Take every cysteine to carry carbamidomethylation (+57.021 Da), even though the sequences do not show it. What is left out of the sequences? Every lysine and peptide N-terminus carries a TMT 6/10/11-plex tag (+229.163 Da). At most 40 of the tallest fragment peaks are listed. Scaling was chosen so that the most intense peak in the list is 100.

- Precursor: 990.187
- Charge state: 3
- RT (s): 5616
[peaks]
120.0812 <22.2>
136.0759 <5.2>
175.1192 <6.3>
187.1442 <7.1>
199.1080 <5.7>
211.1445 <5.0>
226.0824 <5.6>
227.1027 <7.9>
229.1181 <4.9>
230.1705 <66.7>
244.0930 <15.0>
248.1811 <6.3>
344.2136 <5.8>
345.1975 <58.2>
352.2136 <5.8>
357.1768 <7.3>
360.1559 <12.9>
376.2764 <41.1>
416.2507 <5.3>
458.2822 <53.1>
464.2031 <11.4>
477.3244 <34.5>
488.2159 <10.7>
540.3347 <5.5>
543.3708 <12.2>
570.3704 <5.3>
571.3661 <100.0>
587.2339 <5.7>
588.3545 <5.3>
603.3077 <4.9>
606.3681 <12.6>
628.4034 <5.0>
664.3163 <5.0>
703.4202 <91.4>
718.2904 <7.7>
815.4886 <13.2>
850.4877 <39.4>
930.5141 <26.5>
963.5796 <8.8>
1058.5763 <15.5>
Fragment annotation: y1 (376.2764), y2 (477.3244), y3 (606.3681), y4 (703.4202), y4^2 (352.2136), y5 (850.4877), y6 (963.5796), b1 (345.1975), b2 (458.2822), b3 (571.3661), b5 (815.4886), b6 (930.5141), b7 (1058.5763), y3-H2O (588.3545), a3 (543.3708), internal PE-CO (199.1080), internal IP (211.1445), internal PE (227.1027), internal ID (229.1181), internal DQ (244.0930), internal LNE (357.1768), internal PFD (360.1559), internal PFDQ (488.2159), imm. F (120.0812), cleaved tag (230.1705)
Ranking:
1. N(deam)IIPFDQM(ox)TIDDLNEIFPETK (prob. 0.98)
Chemical formula: C128[13C]8H212N26[15N]2O43S | Explained intensity: 88% | Cleavages seen: 12 of 20 | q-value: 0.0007 | Species: Mus musculus | Order not shown by the fragments: P4-F5, M8-E15

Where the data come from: The sample was sourced from Mus musculus. The digestion used trypsin. Acquisition instrument: Q Exactive HF.